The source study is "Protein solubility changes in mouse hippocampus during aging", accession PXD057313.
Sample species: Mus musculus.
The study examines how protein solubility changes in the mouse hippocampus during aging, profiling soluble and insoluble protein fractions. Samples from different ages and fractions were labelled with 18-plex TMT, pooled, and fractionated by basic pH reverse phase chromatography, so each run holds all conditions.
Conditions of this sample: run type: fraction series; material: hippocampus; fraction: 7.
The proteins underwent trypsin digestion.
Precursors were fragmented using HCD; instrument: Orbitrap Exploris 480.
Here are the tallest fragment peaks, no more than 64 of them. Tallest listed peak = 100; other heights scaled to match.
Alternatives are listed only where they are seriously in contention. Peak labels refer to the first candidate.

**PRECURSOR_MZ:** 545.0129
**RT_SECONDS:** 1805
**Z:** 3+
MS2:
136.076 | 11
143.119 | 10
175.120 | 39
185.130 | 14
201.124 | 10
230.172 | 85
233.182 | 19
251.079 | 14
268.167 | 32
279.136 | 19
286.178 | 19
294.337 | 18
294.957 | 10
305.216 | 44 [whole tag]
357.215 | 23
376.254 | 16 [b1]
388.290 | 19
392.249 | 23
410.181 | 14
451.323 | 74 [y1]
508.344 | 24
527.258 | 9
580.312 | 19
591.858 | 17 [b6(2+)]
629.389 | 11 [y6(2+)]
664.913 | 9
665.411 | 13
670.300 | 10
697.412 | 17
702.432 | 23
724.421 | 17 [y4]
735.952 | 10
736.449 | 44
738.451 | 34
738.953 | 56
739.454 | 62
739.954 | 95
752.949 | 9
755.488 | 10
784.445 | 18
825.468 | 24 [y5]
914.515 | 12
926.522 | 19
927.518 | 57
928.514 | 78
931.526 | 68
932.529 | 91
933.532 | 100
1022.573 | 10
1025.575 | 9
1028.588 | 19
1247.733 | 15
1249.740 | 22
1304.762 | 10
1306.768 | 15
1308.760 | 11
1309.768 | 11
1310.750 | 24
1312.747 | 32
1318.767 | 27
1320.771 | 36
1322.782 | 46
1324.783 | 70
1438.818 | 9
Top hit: [TMTpro]-AK[TMTpro]TGTDK[TMTpro] (probable)
Calculated monoisotopic mass: 1632.0028 Da | Error: +8.6 ppm | Intensity explained: 11% | Cleavages seen: 4 of 6 | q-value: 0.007 | Species: Mus musculus | Order not shown by the fragments: G4-D6